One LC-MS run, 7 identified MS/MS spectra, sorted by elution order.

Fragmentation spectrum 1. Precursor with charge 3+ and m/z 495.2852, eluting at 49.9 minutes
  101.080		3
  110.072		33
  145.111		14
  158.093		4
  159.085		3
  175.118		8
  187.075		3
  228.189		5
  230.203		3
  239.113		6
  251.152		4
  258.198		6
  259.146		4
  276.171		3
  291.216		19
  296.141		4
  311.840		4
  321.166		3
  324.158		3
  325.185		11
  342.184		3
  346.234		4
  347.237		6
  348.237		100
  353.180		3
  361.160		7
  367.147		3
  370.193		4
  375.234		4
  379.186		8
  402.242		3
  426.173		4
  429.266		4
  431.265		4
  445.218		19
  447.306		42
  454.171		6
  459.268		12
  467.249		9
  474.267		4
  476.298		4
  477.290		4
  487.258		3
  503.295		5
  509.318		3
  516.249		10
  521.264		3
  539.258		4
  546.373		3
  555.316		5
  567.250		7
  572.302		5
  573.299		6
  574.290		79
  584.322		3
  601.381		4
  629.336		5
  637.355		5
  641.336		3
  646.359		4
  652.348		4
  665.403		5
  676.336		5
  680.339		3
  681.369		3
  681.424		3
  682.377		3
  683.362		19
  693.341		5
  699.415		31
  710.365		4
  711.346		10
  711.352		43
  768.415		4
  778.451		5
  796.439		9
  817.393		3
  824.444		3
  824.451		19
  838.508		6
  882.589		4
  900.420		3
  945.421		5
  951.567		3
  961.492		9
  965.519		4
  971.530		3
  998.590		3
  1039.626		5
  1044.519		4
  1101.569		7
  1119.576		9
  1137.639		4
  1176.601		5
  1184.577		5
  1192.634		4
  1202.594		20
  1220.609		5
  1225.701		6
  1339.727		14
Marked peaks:
- 175.118: y1
- 276.171: y2
- 375.234: y3
- 503.295: y4
- 699.415: y6
- 1039.626: y9
- 1225.701: y11
- 445.218: b3
- 516.249: b4
- 629.336: b5
- 555.316: b9²⁺
- 158.093: y1-NH3
- 682.377: y6-NH3
- 951.567: y8-NH3
- 476.298: y8-NH3²⁺
- 1137.639: y10-NH3
- 768.415: b6-NH3
- 646.359: b11-H2O²⁺
- 145.111: cleaved tag
Plausible peptides:
- [iTRAQ4plex]-NADALRPVQVTR, high, 90%
Modifications: an iTRAQ 4-plex tag on the N-terminus
Chemical formula: C60[13C]3H110N21[15N]O19
Protein match: Ribonuclease PH (rph, A0A2W1K0A0)
Order not fixed by the main ion series: A2-D3, P7-V8

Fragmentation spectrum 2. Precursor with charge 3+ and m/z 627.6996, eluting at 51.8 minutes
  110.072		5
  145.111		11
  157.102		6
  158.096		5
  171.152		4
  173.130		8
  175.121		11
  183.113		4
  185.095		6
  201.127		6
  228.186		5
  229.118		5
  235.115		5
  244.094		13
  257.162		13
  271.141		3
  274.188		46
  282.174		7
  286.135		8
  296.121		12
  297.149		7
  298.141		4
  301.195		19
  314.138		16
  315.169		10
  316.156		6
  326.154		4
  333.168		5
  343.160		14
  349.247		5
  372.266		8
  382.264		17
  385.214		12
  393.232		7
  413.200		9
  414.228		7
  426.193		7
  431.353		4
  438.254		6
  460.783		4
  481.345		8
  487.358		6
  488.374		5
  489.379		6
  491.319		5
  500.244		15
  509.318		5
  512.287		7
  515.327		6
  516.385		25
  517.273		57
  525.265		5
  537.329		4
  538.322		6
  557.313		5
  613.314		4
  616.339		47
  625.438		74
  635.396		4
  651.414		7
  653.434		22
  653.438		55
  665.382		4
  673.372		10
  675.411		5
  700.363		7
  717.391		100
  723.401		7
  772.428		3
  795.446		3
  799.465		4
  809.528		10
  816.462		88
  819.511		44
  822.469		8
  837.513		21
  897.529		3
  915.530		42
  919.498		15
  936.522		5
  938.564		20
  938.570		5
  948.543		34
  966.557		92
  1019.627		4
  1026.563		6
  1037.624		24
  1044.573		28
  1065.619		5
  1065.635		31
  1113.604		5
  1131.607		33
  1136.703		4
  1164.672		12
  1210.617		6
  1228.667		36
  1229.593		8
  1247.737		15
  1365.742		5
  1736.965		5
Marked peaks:
- 175.121: y1
- 274.188: y2
- 517.273: y5
- 616.339: y6
- 717.391: y7
- 816.462: y8
- 915.530: y9
- 1044.573: y10
- 1131.607: y11
- 1228.667: y12
- 516.385: b2
- 653.434: b3
- 837.513: b5
- 966.557: b6
- 1065.635: b7
- 257.162: y2-NH3
- 385.214: y3-H2O
- 500.244: y5-NH3
- 700.363: y7-NH3
- 897.529: y9-H2O
- 1026.563: y10-H2O
- 1113.604: y11-H2O
- 819.511: b5-H2O
- 948.543: b6-H2O
- 1247.737: b9-H2O
- 795.446: b13-H2O²⁺
- 488.374: a2
- 625.438: a3
- 809.528: a5
- 938.570: a6
- 229.118: int. EV
- 244.094: int. GGE
- 314.138: int. PSE
- 315.169: int. TVGG
- 343.160: int. VGGE
- 110.072: imm H
- 145.111: cleaved tag
Plausible peptides:
- [iTRAQ4plex]-VK[iTRAQ4plex]HPSEVVTVGGEVR, very high, 99%
Modifications: an iTRAQ 4-plex tag on the N-terminus and an iTRAQ 4-plex tag on K2
Chemical formula: C77[13C]6H141N23[15N]2O24
Order not fixed by the main ion series: V1-K2, G11-E13

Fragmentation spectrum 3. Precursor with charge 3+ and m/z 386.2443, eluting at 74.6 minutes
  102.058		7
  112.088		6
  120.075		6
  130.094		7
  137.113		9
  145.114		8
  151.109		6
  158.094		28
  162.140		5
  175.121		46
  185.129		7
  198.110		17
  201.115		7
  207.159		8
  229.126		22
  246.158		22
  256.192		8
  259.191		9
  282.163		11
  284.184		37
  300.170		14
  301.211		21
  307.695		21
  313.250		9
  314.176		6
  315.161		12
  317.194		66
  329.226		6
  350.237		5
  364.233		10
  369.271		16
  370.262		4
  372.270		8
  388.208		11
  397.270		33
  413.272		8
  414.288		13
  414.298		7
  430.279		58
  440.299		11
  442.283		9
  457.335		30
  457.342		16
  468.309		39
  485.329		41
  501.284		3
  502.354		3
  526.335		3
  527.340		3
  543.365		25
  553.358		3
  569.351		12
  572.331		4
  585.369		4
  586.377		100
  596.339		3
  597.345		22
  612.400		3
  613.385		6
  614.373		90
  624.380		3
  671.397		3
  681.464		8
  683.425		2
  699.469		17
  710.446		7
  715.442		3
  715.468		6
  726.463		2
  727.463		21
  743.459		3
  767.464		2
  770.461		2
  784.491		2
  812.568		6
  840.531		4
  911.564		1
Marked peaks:
- 175.121: y1
- 246.158: y2
- 317.194: y3
- 430.279: y4
- 543.365: y5
- 301.211: b1
- 151.109: b1²⁺
- 414.298: b2
- 485.329: b3
- 614.373: b4
- 307.695: b4²⁺
- 727.463: b5
- 364.233: b5²⁺
- 840.531: b6
- 911.564: b7
- 158.094: y1-NH3
- 229.126: y2-NH3
- 300.170: y3-NH3
- 526.335: y5-NH3
- 397.270: b2-NH3
- 468.309: b3-NH3
- 597.345: b4-NH3
- 710.446: b5-NH3
- 457.335: a3
- 699.469: a5
- 185.129: int. LA
- 112.088: imm R-NH3
Plausible peptides:
- [iTRAQ4plex]-RLAELLAAR, very high, 99%
Modifications: an iTRAQ 4-plex tag on the N-terminus
Chemical formula: C48[13C]3H93N16[15N]O13
Protein match: Sulfite reductase [NADPH] flavoprotein alpha-component (DN052_11835, A0A2W1K3P6)
Order not fixed by the main ion series: none

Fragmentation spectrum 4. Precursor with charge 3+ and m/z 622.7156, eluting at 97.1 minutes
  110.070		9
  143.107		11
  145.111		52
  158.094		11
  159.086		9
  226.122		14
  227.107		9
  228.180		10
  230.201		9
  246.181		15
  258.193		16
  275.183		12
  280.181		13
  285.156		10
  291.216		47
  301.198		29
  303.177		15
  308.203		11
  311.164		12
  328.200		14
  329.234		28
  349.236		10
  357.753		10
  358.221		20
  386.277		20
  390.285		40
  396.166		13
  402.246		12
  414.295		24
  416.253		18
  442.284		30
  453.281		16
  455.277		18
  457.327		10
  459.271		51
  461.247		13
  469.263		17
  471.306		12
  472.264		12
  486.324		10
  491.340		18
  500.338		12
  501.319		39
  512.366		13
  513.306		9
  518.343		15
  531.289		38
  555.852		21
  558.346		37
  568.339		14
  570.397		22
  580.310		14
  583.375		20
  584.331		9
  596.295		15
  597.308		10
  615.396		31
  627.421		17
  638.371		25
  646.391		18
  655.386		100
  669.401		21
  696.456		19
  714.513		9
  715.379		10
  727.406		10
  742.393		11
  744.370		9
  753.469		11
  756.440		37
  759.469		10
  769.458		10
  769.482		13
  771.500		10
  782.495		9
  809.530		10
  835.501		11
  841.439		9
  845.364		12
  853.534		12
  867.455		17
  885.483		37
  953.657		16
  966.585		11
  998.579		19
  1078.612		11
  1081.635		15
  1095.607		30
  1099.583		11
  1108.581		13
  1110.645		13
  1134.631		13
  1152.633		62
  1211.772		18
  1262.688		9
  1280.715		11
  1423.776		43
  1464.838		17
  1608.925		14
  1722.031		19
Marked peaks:
- 402.246: y4
- 459.271: y5
- 558.346: y6
- 655.386: y7
- 328.200: y7²⁺
- 756.440: y8
- 885.483: y9
- 998.579: y10
- 1095.607: y11
- 1152.633: y12
- 769.458: y14²⁺
- 1608.925: y15
- 258.193: b1
- 329.234: b2
- 714.513: b4
- 357.753: b4²⁺
- 386.277: b5²⁺
- 491.340: b7²⁺
- 555.852: b8²⁺
- 1211.772: b9
- 158.094: y1-NH3
- 638.371: y7-NH3
- 867.455: y9-H2O
- 1134.631: y12-H2O
- 646.391: b10-NH3²⁺
- 230.201: a1
- 285.156: int. GGGI
- 457.327: int. AIK[iTRAQ4plex]
- 145.111: cleaved tag
Plausible peptides:
- [iTRAQ4plex]-IAIK[iTRAQ4plex]GPLETPVGGGIR, very high, 99%
Modifications: an iTRAQ 4-plex tag on the N-terminus and an iTRAQ 4-plex tag on K4
Chemical formula: C79[13C]6H148N22[15N]2O22
Protein match: Isocitrate dehydrogenase [NADP] (DN052_06110, A0A2W1KUY0)
Order not fixed by the main ion series: I3-K4, G13-R16

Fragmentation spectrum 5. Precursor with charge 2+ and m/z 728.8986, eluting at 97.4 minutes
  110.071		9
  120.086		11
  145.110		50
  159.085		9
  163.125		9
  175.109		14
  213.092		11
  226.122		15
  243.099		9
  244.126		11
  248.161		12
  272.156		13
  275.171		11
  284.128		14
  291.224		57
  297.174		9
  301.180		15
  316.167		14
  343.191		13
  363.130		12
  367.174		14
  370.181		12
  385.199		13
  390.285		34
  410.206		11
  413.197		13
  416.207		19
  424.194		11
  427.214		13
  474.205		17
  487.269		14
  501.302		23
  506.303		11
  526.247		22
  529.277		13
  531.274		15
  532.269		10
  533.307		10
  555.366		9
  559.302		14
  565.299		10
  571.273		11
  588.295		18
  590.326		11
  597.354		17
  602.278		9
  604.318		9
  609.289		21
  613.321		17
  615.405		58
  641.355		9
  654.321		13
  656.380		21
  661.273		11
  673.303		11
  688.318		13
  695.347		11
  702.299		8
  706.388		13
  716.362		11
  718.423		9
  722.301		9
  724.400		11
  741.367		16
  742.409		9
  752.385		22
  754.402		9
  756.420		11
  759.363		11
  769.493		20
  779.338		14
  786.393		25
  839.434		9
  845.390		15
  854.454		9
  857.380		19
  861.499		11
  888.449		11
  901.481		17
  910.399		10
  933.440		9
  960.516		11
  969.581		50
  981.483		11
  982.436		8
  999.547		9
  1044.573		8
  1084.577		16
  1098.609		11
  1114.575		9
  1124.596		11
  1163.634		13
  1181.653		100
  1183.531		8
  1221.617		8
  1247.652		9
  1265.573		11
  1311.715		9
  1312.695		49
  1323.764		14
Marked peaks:
- 555.366: y5
- 769.493: y7
- 969.581: y9
- 1181.653: y11
- 688.318: b5
- 1114.575: b9
- 1163.634: y11-H2O
- 145.110: cleaved tag
Plausible peptides:
- [iTRAQ4plex]-MPDAEITVIAPR, high, 90%
Modifications: an iTRAQ 4-plex tag on the N-terminus
Chemical formula: C61[13C]3H109N16[15N]O19S
Protein match: NAD(P)/FAD-dependent oxidoreductase (DN052_06865, A0A2W1KJS3)
Order not fixed by the main ion series: P2-D3, A4-E5, I6-T7, V8-I9, A10-R12

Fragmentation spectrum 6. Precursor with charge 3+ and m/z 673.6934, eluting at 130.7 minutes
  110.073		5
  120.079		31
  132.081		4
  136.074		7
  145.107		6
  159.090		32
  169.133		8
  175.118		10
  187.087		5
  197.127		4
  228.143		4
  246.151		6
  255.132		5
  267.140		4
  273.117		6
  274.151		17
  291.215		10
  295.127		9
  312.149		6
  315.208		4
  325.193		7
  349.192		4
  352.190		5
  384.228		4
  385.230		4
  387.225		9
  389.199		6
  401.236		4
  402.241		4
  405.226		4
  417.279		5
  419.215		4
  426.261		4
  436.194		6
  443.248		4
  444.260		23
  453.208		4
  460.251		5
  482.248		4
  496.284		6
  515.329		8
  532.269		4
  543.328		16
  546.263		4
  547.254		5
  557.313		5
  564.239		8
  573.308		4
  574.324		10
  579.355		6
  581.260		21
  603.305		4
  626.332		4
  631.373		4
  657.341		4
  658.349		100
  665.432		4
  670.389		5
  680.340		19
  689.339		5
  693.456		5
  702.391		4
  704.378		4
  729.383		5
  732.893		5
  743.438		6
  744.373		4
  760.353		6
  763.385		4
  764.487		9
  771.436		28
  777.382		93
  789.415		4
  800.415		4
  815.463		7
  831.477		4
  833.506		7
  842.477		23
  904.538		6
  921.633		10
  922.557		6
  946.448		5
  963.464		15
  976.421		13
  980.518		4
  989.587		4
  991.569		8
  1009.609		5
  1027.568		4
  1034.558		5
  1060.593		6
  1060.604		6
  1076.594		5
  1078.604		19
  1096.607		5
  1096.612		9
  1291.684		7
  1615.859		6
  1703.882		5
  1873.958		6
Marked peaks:
- 295.127: y2
- 693.456: b3
- 764.487: b4
- 426.261: b5²⁺
- 922.557: b6
- 1009.609: b7
- 1096.612: b8
- 704.378: b11²⁺
- 732.893: b12²⁺
- 833.506: b5-H2O
- 904.538: b6-H2O
- 991.569: b7-H2O
- 496.284: b7-H2O²⁺
- 1078.604: b8-H2O
- 120.079: imm F
- 136.074: imm Y
- 145.107: cleaved tag
Plausible peptides:
- [iTRAQ4plex]-K[iTRAQ4plex]LYASASSPVDGLFFE, high, 90%
Modifications: an iTRAQ 4-plex tag on the N-terminus and an iTRAQ 4-plex tag on K1
Chemical formula: C89[13C]6H143N19[15N]2O27
Protein match: Thiazole synthase (thiG, B5ENK9)
Order not fixed by the main ion series: K1-Y3, P9-D11, L13-F14, F15-E16

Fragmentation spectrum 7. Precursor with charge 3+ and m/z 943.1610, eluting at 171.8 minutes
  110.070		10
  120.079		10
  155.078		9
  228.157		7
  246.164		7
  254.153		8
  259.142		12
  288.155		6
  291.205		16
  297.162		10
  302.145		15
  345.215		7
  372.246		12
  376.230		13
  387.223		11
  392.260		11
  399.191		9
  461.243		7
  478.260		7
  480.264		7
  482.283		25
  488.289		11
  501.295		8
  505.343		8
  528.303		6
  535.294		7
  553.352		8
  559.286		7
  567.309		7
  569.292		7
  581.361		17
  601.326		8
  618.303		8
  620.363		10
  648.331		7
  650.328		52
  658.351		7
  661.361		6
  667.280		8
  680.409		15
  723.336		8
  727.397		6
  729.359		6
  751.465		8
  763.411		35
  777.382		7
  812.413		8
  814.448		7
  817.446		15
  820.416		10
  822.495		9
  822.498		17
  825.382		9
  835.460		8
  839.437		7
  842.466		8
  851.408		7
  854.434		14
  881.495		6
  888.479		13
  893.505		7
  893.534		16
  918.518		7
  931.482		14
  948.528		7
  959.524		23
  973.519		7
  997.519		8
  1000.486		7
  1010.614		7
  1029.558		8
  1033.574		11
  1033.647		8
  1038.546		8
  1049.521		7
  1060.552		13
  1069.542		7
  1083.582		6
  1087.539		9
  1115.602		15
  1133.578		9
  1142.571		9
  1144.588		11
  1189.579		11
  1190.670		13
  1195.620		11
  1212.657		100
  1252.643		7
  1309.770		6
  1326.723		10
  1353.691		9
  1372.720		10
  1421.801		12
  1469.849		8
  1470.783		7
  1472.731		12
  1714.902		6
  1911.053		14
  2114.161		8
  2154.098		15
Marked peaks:
- 488.289: y4
- 817.446: y7
- 888.479: y8
- 959.524: y9
- 480.264: y9²⁺
- 1115.602: y11
- 1212.657: y12
- 535.294: b3
- 650.328: b4
- 763.411: b5
- 931.482: b7
- 1060.552: b8
- 1189.579: b9
- 1195.620: y12-NH3
- 1421.801: y14-H2O
- 842.466: b6-H2O
Plausible peptides:
- [iTRAQ4plex]-NLYDLPAEEQANIPGVAASLEEALR, very high, 99%
Modifications: an iTRAQ 4-plex tag on the N-terminus
Chemical formula: C121[13C]3H199N32[15N]O42
Protein match: Glutamine synthetase (glnA, P07804)
Order not fixed by the main ion series: N1-Y3, P6-A7, Q10-I13, G15-V16, S19-E21, E22-R25

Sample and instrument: The sample is from Acidithiobacillus ferrooxidans ATCC 53993. Cleaved with trypsin. These spectra were measured on TripleTOF 5600.